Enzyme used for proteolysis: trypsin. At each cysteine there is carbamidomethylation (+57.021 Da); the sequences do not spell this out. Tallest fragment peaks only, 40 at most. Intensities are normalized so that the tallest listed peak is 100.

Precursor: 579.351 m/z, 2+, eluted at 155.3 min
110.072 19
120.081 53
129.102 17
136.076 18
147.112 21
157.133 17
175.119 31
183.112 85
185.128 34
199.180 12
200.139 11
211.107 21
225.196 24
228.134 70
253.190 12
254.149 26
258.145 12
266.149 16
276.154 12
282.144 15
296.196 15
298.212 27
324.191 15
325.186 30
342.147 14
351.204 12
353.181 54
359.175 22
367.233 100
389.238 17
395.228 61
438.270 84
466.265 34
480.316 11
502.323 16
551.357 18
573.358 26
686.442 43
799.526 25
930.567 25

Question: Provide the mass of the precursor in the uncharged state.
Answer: Using (m/z − 1.00728) × 2, the mass is 1156.687 Da.

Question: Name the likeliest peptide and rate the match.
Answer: LNMLLALLEK, 0.95

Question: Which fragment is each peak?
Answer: 147.11 -> y1 | 276.15 -> y2 | 389.24 -> y3 | 502.32 -> y4 | 573.36 -> y5 | 686.44 -> y6 | 799.53 -> y7 | 930.57 -> y8 | 228.13 -> b2 | 359.18 -> b3 | 129.10 -> y1-H2O | 258.15 -> y2-H2O | 211.11 -> b2-NH3 | 342.15 -> b3-NH3 | 200.14 -> a2 | 298.21 -> int. LLA

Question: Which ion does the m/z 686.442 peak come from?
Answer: m/z 686.442 corresponds to y6, i.e. the last 6 residues (LALLEK), charge 1+.

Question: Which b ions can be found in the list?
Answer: b2 and b3.